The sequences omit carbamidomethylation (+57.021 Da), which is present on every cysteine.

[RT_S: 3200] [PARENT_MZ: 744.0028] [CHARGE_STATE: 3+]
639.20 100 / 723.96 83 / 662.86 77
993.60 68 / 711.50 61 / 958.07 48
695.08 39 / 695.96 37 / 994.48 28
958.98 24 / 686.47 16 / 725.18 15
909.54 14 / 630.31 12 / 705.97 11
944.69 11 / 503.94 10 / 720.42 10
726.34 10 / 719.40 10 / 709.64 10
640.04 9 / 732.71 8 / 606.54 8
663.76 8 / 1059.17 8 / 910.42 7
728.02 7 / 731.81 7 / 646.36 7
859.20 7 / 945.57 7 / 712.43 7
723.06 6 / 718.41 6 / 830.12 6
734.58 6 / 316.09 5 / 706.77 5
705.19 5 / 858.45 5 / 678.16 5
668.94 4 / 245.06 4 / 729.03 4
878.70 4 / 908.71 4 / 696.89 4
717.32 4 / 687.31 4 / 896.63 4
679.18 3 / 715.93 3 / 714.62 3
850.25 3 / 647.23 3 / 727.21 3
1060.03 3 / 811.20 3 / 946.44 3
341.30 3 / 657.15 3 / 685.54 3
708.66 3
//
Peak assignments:
m/z 341.30: y3
m/z 503.94: y10++
m/z 718.41: y13++
m/z 958.07: y17++
m/z 662.86: y18+++
m/z 1059.17: y19++
m/z 245.06: b2
m/z 316.09: b3
m/z 896.63: b17-H3PO4++
m/z 606.54: y17-H3PO4+++ or y16+++
m/z 639.20: b6 or y17+++
m/z 909.54: y9 or y16++
m/z 944.69: y18-H3PO4++ or b18-H3PO4++
m/z 993.60: y18++ or b19-H3PO4++
m/z 711.50: p-H3PO4+++
Candidates, best first:
- IMAPPERDM[+15.9949]S[+79.9663]PPEGDVAPPK: 0.99
Elemental formula: C92H149N24O34PS2 | Precursor mass error: +0.8 ppm | Backbone bonds with an ion: 6 of 19 | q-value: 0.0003 | Source protein: Capping protein inhibiting regulator of actin like (Cracdl, E9Q3M9) | Protein's organism: Mus musculus | Measured neutral mass: 2228.987 Da | Residues the ladder does not order: P4-R7, D8-S10, P11-A17, P18-K20

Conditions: organism=Mus musculus. The sample: material: hippocampus; time: 9 months of age; extract: TiO2-enriched phosphopeptides. Enzyme: trypsin. The instrument in this experiment was LTQ Orbitrap Elite; ions were fragmented by CID. The fragment scans are low resolution (about ±0.5 m/z).